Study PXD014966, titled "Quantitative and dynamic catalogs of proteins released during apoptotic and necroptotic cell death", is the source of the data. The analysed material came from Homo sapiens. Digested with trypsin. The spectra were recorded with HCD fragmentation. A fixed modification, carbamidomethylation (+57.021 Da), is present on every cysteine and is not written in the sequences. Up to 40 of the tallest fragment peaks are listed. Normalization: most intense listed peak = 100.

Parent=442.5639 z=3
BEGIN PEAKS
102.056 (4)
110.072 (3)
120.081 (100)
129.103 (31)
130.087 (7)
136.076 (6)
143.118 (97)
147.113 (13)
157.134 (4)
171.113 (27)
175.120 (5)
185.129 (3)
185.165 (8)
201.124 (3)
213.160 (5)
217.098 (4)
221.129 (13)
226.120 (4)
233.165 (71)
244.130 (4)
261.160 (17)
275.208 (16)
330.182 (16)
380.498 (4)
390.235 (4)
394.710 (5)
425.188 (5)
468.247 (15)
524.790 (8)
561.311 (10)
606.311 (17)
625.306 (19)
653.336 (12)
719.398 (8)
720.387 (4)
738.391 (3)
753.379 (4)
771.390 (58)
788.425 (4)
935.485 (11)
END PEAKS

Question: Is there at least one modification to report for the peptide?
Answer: Negative.

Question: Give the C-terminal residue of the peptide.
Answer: Lysine (K).

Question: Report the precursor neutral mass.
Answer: 1324.670 Da, obtained as 3 × (m/z − 1.00728).

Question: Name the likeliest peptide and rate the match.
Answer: GGYLFIGLNEDK [confident, 99%]

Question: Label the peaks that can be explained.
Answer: 102.06 imm E; 120.08 imm F; 129.10 y1-18; 130.09 y1-17; 136.08 imm Y; 147.11 y1; 244.13 y2-18; 394.71 y7(2+); 468.25 y8(2+); 524.79 y9(2+); 606.31 y10(2+); 771.39 y7-17; 788.43 y7; 935.49 b9

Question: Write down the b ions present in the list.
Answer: b9.

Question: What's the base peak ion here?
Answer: m/z 120.081 = imm F; the immonium ion of phenylalanine.

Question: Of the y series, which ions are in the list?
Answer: y1, y7, y8, y9 and y10.